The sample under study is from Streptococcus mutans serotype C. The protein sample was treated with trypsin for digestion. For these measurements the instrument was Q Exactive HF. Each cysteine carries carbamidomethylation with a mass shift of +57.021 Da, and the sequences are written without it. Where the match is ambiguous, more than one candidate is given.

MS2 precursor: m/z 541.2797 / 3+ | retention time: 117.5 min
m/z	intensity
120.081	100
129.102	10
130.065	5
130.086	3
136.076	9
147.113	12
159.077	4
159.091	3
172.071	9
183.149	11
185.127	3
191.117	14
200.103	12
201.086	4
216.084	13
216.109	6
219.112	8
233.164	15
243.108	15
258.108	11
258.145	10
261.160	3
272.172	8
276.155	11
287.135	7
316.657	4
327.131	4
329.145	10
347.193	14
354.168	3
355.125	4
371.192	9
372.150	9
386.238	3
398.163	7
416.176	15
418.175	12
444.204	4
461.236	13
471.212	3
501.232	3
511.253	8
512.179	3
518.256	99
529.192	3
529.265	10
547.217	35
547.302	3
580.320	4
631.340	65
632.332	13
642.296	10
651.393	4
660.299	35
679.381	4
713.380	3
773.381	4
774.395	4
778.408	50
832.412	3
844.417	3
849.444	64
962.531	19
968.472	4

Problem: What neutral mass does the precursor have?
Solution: (m/z − 1.00728) × 3 = 1620.817 Da.

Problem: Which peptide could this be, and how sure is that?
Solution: MSAQEIIAFIGNAEK
Match confidence: 99%
Alternative assignments: none

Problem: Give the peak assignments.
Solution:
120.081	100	Imm-F
129.102	10	y1-H2O
130.065	5	unknown
130.086	3	y1-NH3
136.076	9	unknown
147.113	12	y1
159.077	4	SA internal
159.091	3	unknown
172.071	9	GN internal
183.149	11	unknown
185.127	3	IA internal
191.117	14	AF-CO internal
200.103	12	AQ internal
201.086	4	AE internal
216.084	13	unknown
216.109	6	unknown
219.112	8	AF internal
233.164	15	FI-CO internal
243.108	15	GNA internal
258.108	11	QE internal
258.145	10	y2-H2O
261.160	3	FI internal
272.172	8	unknown
276.155	11	y2
287.135	7	SAQ internal
316.657	4	unknown
327.131	4	unknown
329.145	10	AQE internal
347.193	14	y3
354.168	3	unknown
355.125	4	unknown
371.192	9	QEI internal
372.150	9	GNAE internal
386.238	3	unknown
398.163	7	unknown
416.176	15	SAQE internal
418.175	12	b4
444.204	4	y4-NH3
461.236	13	y4
471.212	3	unknown
501.232	3	y5-NH3
511.253	8	unknown
512.179	3	unknown
518.256	99	y5
529.192	3	unknown
529.265	10	unknown
547.217	35	b5
547.302	3	unknown
580.320	4	unknown
631.340	65	y6
632.332	13	unknown
642.296	10	b6-H2O
651.393	4	unknown
660.299	35	b6
679.381	4	unknown
713.380	3	unknown
773.381	4	b7
774.395	4	unknown
778.408	50	y7
832.412	3	y8-NH3
844.417	3	b8
849.444	64	y8
962.531	19	y9
968.472	4	unknown